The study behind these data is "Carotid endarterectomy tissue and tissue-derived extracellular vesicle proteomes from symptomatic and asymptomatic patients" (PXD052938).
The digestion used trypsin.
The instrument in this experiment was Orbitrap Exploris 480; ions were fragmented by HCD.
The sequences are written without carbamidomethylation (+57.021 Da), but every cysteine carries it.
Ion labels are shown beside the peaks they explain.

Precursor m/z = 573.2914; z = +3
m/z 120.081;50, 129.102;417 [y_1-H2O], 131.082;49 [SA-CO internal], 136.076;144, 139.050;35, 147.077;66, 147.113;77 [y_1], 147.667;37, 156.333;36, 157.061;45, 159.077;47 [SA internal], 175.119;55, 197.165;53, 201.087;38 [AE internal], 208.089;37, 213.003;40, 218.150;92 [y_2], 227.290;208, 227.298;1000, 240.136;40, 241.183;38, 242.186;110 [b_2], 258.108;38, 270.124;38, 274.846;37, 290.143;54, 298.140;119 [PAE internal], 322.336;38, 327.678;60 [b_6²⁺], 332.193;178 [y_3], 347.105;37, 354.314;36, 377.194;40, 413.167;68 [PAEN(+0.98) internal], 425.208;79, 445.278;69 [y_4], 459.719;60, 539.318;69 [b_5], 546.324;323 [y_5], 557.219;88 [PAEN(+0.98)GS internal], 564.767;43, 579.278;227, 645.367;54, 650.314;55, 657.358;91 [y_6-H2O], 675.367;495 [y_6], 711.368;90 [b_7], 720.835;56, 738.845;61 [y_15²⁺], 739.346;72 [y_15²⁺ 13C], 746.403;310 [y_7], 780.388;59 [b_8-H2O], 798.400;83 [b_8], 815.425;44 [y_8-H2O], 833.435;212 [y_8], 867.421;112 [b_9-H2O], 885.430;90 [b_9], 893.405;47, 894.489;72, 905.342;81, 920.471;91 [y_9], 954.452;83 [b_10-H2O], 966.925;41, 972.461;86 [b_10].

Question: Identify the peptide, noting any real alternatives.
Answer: KLPAEN(+0.98)GSSSAETLNAK
P(correct): 98%

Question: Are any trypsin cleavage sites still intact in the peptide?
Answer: After K1; 1 in total.

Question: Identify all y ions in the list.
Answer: y1, y2, y3, y4, y5, y6, y7, y8, y9 and y15.

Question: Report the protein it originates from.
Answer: Myosin light chain kinase, smooth muscle (MYLK, Q15746), residues 990 to 1006.

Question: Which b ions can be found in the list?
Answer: b2, b5, b6, b7, b8, b9 and b10.